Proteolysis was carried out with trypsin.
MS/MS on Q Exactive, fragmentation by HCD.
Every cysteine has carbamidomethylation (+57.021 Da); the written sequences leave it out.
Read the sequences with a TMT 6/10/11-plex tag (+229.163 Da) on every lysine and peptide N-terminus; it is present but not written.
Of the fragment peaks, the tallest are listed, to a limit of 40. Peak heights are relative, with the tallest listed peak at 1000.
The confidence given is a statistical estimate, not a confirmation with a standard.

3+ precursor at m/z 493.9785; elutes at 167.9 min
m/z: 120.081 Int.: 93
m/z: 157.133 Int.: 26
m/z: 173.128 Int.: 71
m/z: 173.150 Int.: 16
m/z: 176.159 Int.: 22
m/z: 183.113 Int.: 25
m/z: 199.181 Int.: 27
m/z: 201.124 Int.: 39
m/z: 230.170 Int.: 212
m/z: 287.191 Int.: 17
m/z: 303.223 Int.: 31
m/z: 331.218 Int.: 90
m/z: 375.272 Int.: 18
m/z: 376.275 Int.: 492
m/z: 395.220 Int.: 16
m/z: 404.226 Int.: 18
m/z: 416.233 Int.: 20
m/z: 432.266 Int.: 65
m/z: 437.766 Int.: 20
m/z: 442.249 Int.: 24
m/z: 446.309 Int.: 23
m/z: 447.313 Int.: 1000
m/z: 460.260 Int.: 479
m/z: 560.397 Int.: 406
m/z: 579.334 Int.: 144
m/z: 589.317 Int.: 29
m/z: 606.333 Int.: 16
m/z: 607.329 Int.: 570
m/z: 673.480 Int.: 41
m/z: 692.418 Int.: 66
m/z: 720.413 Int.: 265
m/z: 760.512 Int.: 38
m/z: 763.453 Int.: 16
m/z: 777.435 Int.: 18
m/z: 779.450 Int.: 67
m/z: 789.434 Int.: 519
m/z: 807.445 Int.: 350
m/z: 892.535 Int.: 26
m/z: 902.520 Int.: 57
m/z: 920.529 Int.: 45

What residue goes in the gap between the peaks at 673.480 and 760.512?
The peaks are 87.032 apart, matching serine (S) with residue mass 87.032.

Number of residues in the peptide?
9 amino acid residues.

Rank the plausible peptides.
TEFLSLLAK (99%)

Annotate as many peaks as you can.
y2 at 447.313, b3 at 607.329, b5-H2O at 789.434, y1 at 376.275, b2 at 460.260, y3 at 560.397, b5 at 807.445, b4 at 720.413, whole tag at 230.170, a3 at 579.334, imm F at 120.081, b1 at 331.218, internal-LS-CO at 173.128, a5 at 779.450, a4 at 692.418, a2 at 432.266, b6-H2O at 902.520, b6 at 920.529, y4 at 673.480, internal-LS at 201.124, y5 at 760.512, a1 at 303.223, b3-H2O at 589.317, a6 at 892.535, internal-LS-H2O at 183.113, b2-H2O at 442.249

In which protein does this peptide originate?
Unconventional myosin-Ie (MYO1E, Q12965), residues 851 to 859.

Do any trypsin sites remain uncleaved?
Zero.